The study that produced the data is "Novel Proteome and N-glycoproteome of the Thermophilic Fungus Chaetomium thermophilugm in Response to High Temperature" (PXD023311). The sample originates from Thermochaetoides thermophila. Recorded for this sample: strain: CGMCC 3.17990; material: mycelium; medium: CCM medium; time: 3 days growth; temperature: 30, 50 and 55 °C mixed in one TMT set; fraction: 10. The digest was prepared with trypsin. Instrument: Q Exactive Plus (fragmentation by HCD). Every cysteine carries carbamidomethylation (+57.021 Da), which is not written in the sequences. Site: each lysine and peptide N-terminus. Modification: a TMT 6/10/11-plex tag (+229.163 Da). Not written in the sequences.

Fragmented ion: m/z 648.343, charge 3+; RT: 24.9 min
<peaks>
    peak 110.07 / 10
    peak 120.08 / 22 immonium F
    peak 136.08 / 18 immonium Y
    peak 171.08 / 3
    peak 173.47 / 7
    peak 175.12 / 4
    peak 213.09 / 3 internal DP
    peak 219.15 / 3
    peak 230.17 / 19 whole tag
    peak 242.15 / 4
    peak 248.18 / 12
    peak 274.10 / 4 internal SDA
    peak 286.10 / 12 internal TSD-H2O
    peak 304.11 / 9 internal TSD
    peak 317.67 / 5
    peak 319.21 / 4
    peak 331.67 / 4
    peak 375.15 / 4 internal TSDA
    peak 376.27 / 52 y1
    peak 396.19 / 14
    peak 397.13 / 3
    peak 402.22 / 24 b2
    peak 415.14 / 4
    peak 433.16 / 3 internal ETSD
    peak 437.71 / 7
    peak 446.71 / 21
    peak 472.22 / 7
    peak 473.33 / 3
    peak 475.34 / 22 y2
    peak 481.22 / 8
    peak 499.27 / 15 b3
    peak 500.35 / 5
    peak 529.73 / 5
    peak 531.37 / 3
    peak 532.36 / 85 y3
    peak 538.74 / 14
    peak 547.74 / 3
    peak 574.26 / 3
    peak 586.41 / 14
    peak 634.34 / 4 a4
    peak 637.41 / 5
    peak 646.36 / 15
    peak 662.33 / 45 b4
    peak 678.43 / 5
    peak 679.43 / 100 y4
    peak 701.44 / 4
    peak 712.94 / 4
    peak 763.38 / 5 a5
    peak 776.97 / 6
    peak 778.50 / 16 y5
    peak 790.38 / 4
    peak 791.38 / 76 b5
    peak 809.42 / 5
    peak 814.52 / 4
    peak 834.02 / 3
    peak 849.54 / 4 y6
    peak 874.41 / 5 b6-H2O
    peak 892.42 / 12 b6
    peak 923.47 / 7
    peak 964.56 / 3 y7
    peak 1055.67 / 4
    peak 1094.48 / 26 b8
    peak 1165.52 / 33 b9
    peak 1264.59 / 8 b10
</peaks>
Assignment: GDPYETSDAVFGVK (prob. 0.99)
Elemental formula: C82[13C]8H137N17[15N]2O28
Monoisotopic mass: 1942.0090 Da
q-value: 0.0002
Protein match: Dioxygenase-like protein (CTHT_0012010, G0S117)
Precursor neutral mass: 1942.007 Da
Residues whose order the peaks leave open: G1-D2